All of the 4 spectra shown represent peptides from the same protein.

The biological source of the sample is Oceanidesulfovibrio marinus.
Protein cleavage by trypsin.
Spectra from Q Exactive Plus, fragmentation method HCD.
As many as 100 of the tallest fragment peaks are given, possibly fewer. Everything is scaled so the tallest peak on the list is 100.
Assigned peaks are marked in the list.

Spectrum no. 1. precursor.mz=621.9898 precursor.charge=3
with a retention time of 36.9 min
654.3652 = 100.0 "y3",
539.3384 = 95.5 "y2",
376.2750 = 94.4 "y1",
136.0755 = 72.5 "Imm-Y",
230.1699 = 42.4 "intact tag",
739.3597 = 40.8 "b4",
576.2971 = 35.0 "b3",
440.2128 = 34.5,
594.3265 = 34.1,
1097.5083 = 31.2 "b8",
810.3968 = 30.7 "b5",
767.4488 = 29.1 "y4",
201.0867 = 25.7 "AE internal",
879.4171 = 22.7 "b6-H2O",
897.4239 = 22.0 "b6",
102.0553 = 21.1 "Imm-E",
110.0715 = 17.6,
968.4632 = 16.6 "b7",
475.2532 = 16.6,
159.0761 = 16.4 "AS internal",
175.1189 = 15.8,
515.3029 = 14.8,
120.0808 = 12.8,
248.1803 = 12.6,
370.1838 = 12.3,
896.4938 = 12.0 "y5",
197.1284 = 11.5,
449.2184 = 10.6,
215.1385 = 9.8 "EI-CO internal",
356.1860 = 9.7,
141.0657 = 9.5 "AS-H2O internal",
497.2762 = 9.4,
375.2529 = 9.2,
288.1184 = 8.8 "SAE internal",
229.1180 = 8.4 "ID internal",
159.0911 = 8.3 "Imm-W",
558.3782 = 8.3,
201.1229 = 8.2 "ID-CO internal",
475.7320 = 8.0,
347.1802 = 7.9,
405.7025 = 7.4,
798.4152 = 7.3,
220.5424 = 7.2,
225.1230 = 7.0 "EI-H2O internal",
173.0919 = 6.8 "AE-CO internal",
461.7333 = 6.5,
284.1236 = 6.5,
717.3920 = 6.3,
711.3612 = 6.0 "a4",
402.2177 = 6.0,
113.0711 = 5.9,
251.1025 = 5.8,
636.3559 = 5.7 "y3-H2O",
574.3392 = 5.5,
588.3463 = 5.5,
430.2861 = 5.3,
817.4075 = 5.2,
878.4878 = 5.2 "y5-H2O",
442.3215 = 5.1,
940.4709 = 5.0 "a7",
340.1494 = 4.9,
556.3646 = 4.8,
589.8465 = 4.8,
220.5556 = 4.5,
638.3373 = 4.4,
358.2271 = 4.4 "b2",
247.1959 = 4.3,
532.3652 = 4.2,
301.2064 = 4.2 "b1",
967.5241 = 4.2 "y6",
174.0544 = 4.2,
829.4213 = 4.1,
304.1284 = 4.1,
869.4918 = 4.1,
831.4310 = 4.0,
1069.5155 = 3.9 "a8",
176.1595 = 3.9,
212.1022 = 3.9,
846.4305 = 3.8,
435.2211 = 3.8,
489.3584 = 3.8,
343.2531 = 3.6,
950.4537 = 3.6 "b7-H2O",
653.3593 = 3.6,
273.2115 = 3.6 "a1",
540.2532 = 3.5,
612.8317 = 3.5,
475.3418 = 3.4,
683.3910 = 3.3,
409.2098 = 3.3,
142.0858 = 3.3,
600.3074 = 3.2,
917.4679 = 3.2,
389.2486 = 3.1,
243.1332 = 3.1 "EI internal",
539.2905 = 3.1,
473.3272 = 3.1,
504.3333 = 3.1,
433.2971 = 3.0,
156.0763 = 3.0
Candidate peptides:
1. [TMT6plex]-AGW[Dioxidation]YASAEIDYK[TMT6plex] (probable)

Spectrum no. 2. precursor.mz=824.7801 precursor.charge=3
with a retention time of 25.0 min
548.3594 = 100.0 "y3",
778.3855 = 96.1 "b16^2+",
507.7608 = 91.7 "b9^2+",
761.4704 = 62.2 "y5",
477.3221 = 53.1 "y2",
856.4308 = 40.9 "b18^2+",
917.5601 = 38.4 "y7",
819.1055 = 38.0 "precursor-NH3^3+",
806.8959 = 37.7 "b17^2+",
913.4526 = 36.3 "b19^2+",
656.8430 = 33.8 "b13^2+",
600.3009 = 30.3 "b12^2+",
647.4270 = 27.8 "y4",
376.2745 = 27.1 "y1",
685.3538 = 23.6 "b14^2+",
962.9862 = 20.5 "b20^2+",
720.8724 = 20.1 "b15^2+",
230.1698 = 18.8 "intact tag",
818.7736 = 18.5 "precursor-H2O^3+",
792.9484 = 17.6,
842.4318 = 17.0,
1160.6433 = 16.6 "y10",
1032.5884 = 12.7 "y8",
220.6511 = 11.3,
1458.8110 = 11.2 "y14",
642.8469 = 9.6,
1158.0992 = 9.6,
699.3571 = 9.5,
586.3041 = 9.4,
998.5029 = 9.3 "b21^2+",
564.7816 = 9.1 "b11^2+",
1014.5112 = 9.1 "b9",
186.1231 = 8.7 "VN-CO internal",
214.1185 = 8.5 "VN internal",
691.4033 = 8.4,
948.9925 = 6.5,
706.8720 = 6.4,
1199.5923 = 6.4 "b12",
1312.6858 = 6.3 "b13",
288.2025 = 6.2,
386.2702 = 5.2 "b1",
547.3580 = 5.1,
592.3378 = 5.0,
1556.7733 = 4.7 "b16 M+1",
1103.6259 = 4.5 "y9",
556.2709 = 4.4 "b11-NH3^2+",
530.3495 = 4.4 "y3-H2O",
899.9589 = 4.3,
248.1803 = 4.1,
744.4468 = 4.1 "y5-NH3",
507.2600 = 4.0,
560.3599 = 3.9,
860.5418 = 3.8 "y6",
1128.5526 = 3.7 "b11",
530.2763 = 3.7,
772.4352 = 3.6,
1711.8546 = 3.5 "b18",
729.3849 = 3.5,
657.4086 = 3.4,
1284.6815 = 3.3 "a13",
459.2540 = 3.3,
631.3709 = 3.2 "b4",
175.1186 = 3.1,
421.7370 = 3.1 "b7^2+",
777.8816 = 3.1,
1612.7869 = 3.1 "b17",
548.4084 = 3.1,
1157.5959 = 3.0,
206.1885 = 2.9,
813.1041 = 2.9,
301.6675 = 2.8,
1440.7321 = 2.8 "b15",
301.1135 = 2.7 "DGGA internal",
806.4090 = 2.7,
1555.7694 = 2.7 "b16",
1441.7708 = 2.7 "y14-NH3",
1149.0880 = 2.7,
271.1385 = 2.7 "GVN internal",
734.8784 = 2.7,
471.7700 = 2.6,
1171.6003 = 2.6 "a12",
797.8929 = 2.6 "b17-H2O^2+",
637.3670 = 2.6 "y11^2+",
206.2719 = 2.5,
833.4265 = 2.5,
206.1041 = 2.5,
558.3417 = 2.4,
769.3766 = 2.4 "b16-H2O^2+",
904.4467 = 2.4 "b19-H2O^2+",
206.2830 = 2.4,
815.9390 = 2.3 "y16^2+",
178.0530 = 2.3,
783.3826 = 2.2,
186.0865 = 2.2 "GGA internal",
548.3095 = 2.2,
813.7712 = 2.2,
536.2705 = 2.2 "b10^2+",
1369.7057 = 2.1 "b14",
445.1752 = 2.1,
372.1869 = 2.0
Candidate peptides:
1. [TMT6plex]-RSTGPGGGDGGALGADGVNVATK[TMT6plex] (secure)

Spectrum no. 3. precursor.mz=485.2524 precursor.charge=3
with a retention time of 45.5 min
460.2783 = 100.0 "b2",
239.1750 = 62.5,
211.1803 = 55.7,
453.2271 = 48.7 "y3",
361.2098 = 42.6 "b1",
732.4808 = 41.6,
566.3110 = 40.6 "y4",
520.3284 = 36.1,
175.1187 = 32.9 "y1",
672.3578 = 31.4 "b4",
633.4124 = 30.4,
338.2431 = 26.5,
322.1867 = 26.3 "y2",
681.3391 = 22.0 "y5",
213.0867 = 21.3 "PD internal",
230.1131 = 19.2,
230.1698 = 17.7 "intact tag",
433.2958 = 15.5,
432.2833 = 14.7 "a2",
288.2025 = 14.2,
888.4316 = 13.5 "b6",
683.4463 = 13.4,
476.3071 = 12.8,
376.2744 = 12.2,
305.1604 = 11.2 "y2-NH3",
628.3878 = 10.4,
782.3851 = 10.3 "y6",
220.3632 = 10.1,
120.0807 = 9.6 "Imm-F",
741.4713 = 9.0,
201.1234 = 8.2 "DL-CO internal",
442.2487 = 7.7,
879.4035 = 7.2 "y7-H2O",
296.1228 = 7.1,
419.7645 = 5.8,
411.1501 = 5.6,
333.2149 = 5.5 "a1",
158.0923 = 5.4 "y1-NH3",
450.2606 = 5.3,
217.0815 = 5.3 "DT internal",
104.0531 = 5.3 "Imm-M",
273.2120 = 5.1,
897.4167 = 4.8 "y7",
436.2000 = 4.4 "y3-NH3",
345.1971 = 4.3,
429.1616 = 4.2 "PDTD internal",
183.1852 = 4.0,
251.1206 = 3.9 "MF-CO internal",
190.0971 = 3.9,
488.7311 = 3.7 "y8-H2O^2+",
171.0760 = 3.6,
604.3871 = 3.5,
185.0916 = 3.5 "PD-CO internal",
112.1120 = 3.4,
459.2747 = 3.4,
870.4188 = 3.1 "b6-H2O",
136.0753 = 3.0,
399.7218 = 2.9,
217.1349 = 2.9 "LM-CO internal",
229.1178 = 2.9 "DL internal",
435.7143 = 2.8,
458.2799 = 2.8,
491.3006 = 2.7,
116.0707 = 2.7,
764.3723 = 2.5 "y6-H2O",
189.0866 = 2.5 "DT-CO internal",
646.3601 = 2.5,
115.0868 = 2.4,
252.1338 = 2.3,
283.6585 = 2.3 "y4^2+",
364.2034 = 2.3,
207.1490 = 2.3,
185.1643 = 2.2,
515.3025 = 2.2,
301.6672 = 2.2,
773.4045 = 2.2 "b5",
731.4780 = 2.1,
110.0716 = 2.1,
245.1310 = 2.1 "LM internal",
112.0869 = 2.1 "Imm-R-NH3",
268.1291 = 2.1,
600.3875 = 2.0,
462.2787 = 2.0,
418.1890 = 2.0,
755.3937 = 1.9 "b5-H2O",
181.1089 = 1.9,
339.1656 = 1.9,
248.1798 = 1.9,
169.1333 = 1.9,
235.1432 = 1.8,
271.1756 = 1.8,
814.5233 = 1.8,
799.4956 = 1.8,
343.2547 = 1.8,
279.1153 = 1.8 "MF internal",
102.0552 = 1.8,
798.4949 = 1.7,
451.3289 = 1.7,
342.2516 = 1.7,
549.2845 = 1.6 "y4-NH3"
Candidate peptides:
1. [TMT6plex]-MVPDTDLMFR (secure)

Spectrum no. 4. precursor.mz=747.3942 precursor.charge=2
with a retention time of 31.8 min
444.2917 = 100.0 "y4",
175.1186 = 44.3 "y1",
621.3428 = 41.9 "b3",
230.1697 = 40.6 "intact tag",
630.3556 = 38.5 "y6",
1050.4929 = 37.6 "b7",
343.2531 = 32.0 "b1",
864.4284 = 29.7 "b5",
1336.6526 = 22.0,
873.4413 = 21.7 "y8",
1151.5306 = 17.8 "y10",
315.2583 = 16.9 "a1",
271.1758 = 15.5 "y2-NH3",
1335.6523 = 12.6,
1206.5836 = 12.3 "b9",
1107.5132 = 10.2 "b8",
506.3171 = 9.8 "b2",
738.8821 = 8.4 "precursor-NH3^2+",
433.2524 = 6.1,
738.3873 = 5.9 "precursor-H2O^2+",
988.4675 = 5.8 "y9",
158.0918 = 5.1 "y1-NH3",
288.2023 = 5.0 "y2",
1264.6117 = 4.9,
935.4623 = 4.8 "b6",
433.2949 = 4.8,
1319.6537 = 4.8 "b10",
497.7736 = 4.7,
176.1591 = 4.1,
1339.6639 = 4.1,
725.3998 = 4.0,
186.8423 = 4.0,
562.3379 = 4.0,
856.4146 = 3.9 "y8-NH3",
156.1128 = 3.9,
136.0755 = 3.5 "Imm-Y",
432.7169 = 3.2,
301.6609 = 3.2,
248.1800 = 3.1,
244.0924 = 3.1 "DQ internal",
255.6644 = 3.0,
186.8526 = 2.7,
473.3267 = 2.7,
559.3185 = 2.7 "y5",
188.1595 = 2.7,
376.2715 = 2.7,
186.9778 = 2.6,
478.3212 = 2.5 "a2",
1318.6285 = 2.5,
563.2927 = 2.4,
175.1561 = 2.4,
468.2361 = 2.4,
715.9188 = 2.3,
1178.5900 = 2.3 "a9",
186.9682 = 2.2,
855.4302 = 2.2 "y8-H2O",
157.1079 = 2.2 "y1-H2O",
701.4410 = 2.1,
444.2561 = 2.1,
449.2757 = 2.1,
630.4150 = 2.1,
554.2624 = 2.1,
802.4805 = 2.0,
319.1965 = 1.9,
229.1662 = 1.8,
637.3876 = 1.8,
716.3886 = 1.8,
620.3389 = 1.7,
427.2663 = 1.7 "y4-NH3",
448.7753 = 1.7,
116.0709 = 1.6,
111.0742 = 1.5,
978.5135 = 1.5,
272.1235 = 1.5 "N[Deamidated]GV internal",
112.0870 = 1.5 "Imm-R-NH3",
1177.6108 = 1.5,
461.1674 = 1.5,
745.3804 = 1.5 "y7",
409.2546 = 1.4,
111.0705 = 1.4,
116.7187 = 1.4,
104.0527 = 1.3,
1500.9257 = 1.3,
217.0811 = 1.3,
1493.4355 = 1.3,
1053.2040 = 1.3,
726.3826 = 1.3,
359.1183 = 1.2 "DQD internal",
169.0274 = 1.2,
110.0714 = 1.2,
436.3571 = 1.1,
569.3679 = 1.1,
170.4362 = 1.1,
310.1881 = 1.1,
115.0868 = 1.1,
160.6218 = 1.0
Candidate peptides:
1. [TMT6plex]-LYDQDAN[Deamidated]GVLR (secure)

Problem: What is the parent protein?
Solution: Outer membrane homotrimeric porin (DQK91_00960, A0A6P1ZL49).

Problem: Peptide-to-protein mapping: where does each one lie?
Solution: RSTGPGGGDGGALGADGVNVATK (90-112), MVPDTDLMFR (119-128), LYDQDANGVLR (172-182), AGWYASAEIDYK (316-327).

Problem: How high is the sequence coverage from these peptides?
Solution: Covered: 56 of 534 residues = 10%.